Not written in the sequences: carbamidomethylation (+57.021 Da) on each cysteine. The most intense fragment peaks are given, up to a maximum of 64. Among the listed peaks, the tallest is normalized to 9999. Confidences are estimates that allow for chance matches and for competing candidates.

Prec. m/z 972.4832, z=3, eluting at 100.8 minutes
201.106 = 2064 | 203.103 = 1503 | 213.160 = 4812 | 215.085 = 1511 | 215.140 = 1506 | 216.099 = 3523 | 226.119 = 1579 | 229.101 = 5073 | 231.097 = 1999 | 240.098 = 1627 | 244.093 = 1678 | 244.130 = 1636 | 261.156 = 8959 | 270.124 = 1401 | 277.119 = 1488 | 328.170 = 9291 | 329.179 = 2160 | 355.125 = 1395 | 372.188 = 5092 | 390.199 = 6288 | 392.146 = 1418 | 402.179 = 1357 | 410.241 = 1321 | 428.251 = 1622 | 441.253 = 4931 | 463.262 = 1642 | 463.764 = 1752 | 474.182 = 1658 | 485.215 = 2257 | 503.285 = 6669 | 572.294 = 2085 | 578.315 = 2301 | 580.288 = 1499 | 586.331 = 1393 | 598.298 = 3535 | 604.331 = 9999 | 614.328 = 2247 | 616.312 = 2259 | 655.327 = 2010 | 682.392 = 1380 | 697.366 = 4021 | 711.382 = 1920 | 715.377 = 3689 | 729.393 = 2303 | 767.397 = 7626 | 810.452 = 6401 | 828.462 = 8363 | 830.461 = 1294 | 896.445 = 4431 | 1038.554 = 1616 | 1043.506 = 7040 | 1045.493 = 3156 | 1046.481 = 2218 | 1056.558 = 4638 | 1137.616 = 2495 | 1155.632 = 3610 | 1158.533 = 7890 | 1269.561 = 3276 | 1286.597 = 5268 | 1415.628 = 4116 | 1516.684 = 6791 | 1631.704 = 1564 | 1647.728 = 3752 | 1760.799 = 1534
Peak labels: y2 +NK (261.156) | y3 +E (390.199) | y4 +L (503.285) | y5 +T (604.331) | y6 +Y (767.397) | y7 +E (896.445) | y8 +F (1043.506) | y9 +D (1158.533) | y10 +Q (1286.597) | y11 +E (1415.628) | y12 +T (1516.684) | y13 +M (1647.728) | y14 +L (1760.799) | b2 +VL (213.160) | b4 +SQ (428.251) | b5 +W (614.328) | b6 +T (715.377) | b7 +L (828.462) | b9 +PM (1056.558) | b10 +V (1155.632) | y2-NH3 (244.130) | y3-H2O (372.188) | y10-NH3 (1269.561) | b4-H2O (410.241) | b6-H2O (697.366) | b7-H2O (810.452) | b9-H2O (1038.554) | b10-H2O (1137.616) | internal PM-CO (201.106) | internal TE-CO (203.103) | internal TL (215.140) | internal SQ (216.099) | internal PM (229.101) | internal TE (231.097) | internal QD (244.093) | internal FE (277.119) | internal PMV (328.170) | internal DFE (392.146) | internal SQW (402.179) | internal LPMV (441.253) | internal TEQD (474.182) | internal PMVLM (572.294)
Peptide matches:
1. VLSQWTLPMVLMTEQDFEYTLENK, 99%
Elemental formula: C132H203N29O41S2; Theoretical neutral mass: 2914.4133 Da; Residues the ladder does not order: V1-L2, S3-Q4, P8-M9, N23-K24

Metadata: The sample was digested using trypsin. The method of fragmentation was HCD.